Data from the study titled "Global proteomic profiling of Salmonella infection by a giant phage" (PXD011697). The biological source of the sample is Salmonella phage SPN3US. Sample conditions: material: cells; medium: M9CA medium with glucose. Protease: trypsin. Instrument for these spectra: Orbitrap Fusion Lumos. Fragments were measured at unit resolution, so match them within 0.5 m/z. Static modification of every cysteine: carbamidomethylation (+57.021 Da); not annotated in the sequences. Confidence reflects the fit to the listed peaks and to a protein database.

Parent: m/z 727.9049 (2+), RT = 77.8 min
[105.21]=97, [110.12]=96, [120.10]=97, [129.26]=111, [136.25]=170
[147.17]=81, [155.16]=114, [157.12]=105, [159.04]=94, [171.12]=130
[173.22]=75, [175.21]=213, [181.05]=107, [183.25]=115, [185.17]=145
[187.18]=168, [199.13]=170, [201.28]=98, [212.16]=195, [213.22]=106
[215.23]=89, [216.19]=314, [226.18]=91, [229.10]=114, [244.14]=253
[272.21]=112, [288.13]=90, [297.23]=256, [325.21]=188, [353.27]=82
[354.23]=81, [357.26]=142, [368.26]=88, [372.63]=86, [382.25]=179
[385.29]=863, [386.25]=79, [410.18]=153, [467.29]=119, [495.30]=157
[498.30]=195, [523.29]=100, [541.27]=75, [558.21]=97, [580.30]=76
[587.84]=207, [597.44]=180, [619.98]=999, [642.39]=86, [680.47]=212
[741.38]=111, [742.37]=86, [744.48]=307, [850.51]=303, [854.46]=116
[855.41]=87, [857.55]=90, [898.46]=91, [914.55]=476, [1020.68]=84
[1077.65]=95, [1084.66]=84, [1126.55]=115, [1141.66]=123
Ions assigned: y1-H2O = 157.12, y1 = 175.21, b2-H2O = 199.13, y2 = 288.13, b4-H2O = 353.27, y3-NH3 = 368.26, y3 = 385.29, y3 isotope = 386.25, b5-H2O = 410.18, y4 = 498.30, b6-H2O = 523.29, b6 = 541.27, b7-H2O = 580.30, y5 = 597.44, y12++ = 619.98, y6 = 744.48, y7 = 857.55, y8 = 914.55, y10 = 1084.66, y11 = 1141.66
What it could be:
- ESPGGLGIM[Oxidation]VIPLR 99%
Mods: oxidation on M9
Calculated monoisotopic mass: 1453.7963 Da
Error: -0.7 ppm
Cleavages seen: 11 of 13
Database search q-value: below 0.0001
Protein match: Putative DNA-directed RNA polymerase beta subunit 1 (SPN3US_0023, G5DEB6)
Organism: Salmonella phage
Neutral mass: 1453.795 Da